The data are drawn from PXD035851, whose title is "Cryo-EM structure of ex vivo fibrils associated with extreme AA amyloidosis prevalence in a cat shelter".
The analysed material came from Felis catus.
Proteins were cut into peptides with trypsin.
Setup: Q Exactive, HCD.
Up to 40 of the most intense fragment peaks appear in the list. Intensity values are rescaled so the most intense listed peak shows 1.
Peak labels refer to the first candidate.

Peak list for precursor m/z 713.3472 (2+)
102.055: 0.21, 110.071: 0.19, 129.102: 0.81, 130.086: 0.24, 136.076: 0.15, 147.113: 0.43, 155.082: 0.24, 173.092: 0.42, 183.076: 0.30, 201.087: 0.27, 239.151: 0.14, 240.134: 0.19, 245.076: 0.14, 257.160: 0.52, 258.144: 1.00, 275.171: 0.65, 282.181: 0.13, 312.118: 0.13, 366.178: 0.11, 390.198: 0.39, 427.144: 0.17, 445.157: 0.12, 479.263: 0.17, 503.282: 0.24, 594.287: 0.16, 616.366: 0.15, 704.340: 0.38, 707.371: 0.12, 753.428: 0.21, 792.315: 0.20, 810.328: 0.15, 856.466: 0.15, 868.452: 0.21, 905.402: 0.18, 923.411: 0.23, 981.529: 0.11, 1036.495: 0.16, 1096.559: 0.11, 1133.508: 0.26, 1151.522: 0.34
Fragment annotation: {"y1 +K": 147.113, "y2 +Q": 275.171, "y3 +D": 390.198, "y4 +I": 503.282, "y5 +L": 616.366, "y6 +H": 753.428, "y7 +D": 868.452, "y8 +L": 981.529, "y9 +D": 1096.559, "b2 +EA": 201.087, "b4 +ED": 445.157, "b7 +LDH": 810.328, "b8 +L": 923.411, "b9 +I": 1036.495, "b10 +D": 1151.522, "y1-H2O": 129.102, "y1-NH3": 130.086, "y2-H2O": 257.160, "y2-NH3": 258.144, "b2-H2O": 183.076, "b3-H2O": 312.118, "b4-H2O": 427.144, "b7-H2O": 792.315, "b8-H2O": 905.402, "b10-H2O": 1133.508, "a1": 102.055, "a2": 173.092, "precursor-H2O 2+": 704.340, "int. ED": 245.076, "int. LDH": 366.178, "int. LDHL": 479.263, "Imm-H": 110.071}
Top candidate: EAEDLDHLIDQK, secure
Formula: C60H96N16O24
Monoisotopic mass: 1424.6783 Da
Bonds covered: 10 of 11
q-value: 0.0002
Precursor neutral mass: 1424.680 Da
Order taken from the database: E1-A2